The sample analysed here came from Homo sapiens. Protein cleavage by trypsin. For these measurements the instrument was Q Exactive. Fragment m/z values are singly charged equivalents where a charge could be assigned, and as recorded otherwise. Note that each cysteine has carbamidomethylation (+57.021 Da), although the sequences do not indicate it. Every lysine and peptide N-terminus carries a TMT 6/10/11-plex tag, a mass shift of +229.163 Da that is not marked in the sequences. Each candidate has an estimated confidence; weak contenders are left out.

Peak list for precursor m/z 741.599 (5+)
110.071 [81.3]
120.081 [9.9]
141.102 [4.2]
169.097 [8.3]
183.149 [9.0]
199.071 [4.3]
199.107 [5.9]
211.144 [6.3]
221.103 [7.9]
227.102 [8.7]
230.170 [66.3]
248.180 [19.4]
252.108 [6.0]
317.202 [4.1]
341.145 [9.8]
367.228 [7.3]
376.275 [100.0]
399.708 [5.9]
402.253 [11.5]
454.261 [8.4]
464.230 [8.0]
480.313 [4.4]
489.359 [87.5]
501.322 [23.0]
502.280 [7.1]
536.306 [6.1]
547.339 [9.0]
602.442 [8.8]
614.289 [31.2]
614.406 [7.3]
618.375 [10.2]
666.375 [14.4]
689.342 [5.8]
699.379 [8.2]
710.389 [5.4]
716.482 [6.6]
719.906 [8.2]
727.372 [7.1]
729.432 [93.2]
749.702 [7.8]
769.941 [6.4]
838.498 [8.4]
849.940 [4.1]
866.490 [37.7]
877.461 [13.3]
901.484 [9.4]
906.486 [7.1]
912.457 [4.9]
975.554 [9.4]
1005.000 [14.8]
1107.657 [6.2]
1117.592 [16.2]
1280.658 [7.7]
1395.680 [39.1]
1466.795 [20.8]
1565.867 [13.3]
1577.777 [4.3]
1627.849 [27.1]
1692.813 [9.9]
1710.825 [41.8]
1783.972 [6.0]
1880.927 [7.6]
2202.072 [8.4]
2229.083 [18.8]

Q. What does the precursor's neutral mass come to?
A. It comes to 3702.959 Da, via (m/z − 1.00728) × 5.

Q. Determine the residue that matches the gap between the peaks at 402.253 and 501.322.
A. Gap: 99.069 | Match: valine (V) | Residue mass: 99.068

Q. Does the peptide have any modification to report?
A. Nope.

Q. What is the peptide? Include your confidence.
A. {"TAVIDHHNYDISDLGQHTLIVADTENLLK": "almost certain"}

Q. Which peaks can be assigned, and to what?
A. y(1) = 376.275, b(5) = 729.432, y(2) = 489.359, imm H = 110.071, intact tag = 230.170, b(13) = 1710.825, b(10) = 1395.680, b(6) = 866.490, b(3) = 501.322, b(18)-H2O = 2229.083, b(8) = 1117.592, b(16)++ = 1005.000, b(2) = 402.253, b(13)-H2O = 1692.813, y(3) = 602.442, a(6) = 838.498, b(18)+++ = 749.702, b(9) = 1280.658, b(15) = 1880.927, b(4) = 614.406, b(7)++ = 502.280, y(4) = 716.482, internal HN = 252.108, b(10)-H2O++ = 689.342, b(14)++ = 912.457, b(12)-H2O = 1577.777

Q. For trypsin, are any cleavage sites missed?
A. Missed sites: 0.

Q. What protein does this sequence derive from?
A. Dolichyl-diphosphooligosaccharide--protein glycosyltransferase 48 kDa subunit (DDOST, P39656), residues 154 to 182.

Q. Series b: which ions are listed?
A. b2, b3, b4, b5, b6, b7, b8, b9, b10, b13, b14, b15, b16 and b18.

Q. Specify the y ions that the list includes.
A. y1, y2, y3 and y4.